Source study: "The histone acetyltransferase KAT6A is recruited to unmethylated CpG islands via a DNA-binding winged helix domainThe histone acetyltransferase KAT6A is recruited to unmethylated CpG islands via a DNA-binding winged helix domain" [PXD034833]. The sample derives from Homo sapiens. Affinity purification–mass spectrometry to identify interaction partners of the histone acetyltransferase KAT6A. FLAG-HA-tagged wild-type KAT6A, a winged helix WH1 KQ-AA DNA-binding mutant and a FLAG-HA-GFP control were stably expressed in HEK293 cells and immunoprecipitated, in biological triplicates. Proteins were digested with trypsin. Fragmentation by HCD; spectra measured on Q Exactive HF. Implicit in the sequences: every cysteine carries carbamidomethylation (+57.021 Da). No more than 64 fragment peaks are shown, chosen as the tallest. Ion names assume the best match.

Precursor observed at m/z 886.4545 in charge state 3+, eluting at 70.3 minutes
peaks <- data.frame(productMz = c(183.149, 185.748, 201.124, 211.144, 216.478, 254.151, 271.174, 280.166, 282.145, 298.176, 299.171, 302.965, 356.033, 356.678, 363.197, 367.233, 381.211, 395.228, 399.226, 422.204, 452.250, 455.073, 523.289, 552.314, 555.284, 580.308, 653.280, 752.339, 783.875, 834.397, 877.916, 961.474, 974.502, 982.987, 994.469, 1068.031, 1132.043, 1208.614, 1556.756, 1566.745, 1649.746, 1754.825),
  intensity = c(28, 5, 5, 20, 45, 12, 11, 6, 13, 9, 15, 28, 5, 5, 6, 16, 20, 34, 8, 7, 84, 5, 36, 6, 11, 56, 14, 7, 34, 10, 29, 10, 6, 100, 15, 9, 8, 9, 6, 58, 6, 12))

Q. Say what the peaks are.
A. y4 422.204; y6 653.280; y7 752.339; y9 994.469; y11 1208.614; y14 1566.745; y14^2 783.875; y15^2 834.397; y16 1754.825; y16^2 877.916; y18^2 982.987; y20^2 1068.031; b3 282.145; b4 395.228; b5 452.250; b6 523.289; b7 580.308; a3 254.151; a4 367.233; a7 552.314; internal-LP-CO 183.149; internal-IS 201.124; internal-LP 211.144; internal-PIS-H2O 280.166; internal-PIS 298.176; internal-LGAG 299.171; internal-PIST 399.226

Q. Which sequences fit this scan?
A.
1. (pyro)-QAVLGAGLPISTPCTTINKVCASGMK | high, 99%

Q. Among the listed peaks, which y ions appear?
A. y4, y6, y7, y9, y11, y14, y15, y16, y18 and y20.

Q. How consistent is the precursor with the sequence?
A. Taking 886.4535 as the calculated m/z, the error equals +1.1 ppm.

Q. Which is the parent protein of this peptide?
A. Acetyl-CoA acetyltransferase, mitochondrial (ACAT1, P24752), residues 106 to 131.

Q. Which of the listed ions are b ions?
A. b3, b4, b5, b6 and b7.